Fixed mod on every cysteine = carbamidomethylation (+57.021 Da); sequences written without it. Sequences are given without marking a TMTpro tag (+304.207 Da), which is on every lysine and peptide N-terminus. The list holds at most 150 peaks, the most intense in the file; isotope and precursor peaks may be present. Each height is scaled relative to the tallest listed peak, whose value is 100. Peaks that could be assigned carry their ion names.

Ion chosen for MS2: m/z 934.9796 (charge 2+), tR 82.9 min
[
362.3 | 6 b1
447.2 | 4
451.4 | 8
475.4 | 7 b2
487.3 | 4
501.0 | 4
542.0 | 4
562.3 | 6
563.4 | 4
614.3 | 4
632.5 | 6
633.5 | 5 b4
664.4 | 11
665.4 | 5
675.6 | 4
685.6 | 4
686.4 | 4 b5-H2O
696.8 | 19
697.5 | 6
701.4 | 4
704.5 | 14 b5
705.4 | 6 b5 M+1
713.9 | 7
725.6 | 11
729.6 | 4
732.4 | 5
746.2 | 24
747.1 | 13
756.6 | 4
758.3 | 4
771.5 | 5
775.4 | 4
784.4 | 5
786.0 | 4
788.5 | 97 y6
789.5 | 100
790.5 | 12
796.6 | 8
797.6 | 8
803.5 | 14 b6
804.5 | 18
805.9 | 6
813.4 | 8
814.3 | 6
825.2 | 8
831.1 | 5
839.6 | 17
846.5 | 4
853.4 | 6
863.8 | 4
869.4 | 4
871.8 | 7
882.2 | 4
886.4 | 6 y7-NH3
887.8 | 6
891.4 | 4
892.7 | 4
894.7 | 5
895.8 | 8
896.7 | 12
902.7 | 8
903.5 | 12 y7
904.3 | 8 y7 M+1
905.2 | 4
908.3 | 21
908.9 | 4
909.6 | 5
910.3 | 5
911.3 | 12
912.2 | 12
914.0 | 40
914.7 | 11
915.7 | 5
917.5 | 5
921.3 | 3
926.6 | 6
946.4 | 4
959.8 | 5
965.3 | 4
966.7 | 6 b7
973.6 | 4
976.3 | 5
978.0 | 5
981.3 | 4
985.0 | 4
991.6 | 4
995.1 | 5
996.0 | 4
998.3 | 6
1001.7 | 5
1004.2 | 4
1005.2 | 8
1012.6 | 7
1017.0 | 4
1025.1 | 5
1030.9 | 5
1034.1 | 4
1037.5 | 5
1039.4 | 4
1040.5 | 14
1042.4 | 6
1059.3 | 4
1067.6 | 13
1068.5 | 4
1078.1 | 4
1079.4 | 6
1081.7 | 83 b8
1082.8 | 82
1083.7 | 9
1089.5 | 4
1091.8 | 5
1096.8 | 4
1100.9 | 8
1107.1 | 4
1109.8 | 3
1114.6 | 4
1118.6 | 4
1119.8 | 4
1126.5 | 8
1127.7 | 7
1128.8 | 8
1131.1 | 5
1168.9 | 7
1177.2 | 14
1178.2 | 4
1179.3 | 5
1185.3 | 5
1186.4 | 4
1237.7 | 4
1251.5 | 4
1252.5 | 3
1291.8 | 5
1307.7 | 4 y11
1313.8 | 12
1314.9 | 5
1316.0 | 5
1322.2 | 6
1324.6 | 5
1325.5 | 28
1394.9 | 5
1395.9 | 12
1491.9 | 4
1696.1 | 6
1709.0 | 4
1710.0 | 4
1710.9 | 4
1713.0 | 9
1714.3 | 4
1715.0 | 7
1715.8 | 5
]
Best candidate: GISAAVYDPQSWDR (confidence 98%)
Mods: only the fixed ones
Chemical formula: C77[13C]7H126N20[15N]2O26
Mass error: +3.1 ppm
Explained intensity: 20%
Bonds covered: 8 of 13
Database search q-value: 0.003
Protein's organism: Homo sapiens
Order taken from the database: P9-R14

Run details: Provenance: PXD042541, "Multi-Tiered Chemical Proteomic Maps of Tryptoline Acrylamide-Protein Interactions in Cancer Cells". Sample organism: Homo sapiens. The protein sample was treated with trypsin for digestion. The peptide ions were fragmented by CID. Expect fragment mass errors of up to 0.5 m/z.